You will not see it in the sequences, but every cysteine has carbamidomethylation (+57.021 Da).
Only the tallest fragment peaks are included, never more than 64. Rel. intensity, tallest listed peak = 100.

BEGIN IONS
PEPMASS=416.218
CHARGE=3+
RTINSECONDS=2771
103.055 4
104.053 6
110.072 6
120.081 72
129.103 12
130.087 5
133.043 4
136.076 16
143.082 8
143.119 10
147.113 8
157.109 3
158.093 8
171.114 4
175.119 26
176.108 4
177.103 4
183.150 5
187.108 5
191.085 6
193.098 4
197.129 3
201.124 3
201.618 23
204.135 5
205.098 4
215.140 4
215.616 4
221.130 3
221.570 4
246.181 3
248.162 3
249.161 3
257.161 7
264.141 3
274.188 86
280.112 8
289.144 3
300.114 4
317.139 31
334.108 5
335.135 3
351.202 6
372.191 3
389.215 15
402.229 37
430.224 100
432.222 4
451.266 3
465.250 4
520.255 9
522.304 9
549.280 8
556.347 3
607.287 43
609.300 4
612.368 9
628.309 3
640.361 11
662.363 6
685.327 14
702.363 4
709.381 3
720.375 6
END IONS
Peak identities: b3 at 430.224, y2 at 274.188, y5 at 607.287, a3 at 402.229, b2 at 317.139, y1 at 175.119, y3 at 389.215, b5 at 640.361, a5 at 612.368, y4 at 520.255, y1-NH3 at 158.093, y2-NH3 at 257.161, y6 at 720.375, Imm-M at 104.053, internal-SMD at 334.108, b2-NH3 at 300.114, b3++ at 215.616, Imm-C(cam) at 133.043, y6-H2O at 702.363, y3-NH3 at 372.191, y1-H2O at 157.109, a2 at 289.144, internal-LS at 201.124, b6-H2O at 709.381, b4++ at 264.141
ID: RCLPLSMDVR
How sure: very strong
Modifications: only the fixed ones
Chemical formula: C51H91N17O15S2
Bond coverage: 8 of 9
From protein: Peroxisomal 2,4-dienoyl-CoA reductase [(3E)-enoyl-CoA-producing] (DECR2, Q9NUI1)
Position in protein: 79-88
Organism: Homo sapiens

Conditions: Species of origin: Homo sapiens. Enzyme: trypsin. Frag. method: HCD.